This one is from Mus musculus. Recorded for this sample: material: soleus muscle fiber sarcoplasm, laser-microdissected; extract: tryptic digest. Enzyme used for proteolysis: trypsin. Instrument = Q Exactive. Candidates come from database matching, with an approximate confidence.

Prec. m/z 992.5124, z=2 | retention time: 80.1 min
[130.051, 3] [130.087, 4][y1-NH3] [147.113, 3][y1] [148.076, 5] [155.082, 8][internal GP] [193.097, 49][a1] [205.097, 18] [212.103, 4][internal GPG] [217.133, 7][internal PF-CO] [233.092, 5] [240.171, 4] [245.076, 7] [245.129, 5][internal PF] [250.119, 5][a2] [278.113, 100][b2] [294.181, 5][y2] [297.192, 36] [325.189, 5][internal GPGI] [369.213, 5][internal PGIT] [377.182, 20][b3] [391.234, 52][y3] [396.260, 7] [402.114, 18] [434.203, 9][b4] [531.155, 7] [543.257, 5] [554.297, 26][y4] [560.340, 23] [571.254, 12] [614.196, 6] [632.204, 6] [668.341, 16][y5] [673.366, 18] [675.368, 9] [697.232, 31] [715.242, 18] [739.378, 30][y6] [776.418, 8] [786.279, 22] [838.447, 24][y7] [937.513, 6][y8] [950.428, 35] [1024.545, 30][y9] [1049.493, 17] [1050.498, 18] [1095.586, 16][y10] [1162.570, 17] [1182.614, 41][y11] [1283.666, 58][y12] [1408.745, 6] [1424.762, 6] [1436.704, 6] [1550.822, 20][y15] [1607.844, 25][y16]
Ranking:
* (cam)-YGVGPGITSASVVANYPFK: 65%